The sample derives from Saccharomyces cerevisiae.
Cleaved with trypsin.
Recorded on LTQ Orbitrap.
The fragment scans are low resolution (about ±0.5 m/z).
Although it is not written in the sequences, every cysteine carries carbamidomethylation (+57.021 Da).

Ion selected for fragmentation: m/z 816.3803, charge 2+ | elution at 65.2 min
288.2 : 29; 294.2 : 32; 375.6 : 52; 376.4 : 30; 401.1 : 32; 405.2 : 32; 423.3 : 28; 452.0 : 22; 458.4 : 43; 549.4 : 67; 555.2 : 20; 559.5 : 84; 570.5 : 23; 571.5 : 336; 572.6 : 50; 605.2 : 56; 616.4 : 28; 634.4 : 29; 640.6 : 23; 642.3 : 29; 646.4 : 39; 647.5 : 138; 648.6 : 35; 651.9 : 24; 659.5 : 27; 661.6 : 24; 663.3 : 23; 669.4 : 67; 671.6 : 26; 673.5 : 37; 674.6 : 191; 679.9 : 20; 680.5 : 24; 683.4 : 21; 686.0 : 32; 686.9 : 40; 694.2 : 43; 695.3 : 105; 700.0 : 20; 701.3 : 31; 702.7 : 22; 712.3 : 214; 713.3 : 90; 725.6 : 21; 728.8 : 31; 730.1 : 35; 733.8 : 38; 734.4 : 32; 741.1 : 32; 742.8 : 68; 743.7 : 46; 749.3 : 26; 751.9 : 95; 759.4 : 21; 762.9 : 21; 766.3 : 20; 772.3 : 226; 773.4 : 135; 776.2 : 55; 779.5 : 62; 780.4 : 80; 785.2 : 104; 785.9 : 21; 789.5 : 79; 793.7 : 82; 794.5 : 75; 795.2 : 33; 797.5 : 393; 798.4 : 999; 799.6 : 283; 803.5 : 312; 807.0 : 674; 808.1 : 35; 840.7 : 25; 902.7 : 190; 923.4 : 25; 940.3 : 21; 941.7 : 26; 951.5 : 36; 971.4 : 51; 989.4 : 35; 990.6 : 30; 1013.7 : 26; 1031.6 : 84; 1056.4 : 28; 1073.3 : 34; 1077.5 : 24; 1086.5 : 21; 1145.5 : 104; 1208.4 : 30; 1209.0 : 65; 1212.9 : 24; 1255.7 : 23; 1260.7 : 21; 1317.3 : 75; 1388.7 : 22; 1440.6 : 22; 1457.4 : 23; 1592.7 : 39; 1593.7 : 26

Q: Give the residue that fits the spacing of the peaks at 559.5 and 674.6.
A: Measured gap 115.1 versus residue mass 115.0: a match to aspartate (D).

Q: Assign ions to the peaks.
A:
y2 +LR 288.2
y4 +GL 458.4
y5 +T 559.5
y6 +D 674.6
y7 +E 803.5
y8 +V 902.7
y9 +E 1031.6
y10 +N 1145.5
y11 +D 1260.7
y13 +AG 1388.7
y13²⁺ 695.3
y14²⁺ +N 751.9
b10 1073.3
y9-H2O 1013.7
b7-H2O 712.3
precursor-H2O²⁺ 807.0

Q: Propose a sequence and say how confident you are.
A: ENAGDNEVEDTGLLR
Confidence in the match: secure, 99%
Also possible: none found

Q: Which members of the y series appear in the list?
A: y2, y4, y5, y6, y7, y8, y9, y10, y11, y13 and y14.

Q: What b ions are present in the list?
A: b10.